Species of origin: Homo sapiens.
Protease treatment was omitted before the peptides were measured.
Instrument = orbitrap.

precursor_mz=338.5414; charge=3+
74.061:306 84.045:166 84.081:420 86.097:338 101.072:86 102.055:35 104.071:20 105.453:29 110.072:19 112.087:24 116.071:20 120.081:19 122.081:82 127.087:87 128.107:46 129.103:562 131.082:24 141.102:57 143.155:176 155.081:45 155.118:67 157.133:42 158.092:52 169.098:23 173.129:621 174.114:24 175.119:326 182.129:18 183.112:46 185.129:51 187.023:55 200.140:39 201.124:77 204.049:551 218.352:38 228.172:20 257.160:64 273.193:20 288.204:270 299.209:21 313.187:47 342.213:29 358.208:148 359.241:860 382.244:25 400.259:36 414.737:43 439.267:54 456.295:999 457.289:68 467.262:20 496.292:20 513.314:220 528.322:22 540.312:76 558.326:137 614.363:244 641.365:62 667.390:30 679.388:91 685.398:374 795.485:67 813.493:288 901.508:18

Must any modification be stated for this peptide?
The answer is no.

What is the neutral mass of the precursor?
1012.602 Da; that is (m/z − 1.00728) times 3.

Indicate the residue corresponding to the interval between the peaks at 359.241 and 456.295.
The spacing comes out at 97.054. That corresponds to proline (P), residue mass 97.053.

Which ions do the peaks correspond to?
| m/z | ion |
|---|---|
| 175.12 | y1 +R |
| 288.20 | y2 +L |
| 359.24 | y3 +A |
| 456.30 | y4 +P |
| 513.31 | y5 +G |
| 257.16 | y5^2 |
| 614.36 | y6 +T |
| 685.40 | y7 +A |
| 813.49 | y8 +K |
| 201.12 | b2 +TV |
| 400.26 | b4 +KA |
| 558.33 | b6 +TG |
| 158.09 | y1-17 |
| 342.21 | y3-17 |
| 439.27 | y4-17 |
| 496.29 | y5-17 |
| 667.39 | y7-18 |
| 795.49 | y8-18 |
| 183.11 | b2-18 |
| 382.24 | b4-18 |
| 540.31 | b6-18 |
| 74.06 | a1 |
| 173.13 | a2 |
| 127.09 | internal GP-28 |
| 141.10 | internal PA-28 |
| 155.08 | internal GP |
| 157.13 | internal AL-28 |
| 169.10 | internal PA |
| 185.13 | internal AL |
| 200.14 | internal KA |
| 228.17 | internal VK |
| 299.21 | internal VKA |
| 358.21 | internal KATG |
| 84.08 | Imm-K-17 |
| 86.10 | Imm-L/I |
| 112.09 | Imm-R-17 |

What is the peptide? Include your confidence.
1. TVKATGPALR [0.99]

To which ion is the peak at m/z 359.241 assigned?
m/z 359.241 = y3; the last 3 residues (ALR), charge 1+.

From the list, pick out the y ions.
y1, y2, y3, y4, y5, y6, y7 and y8.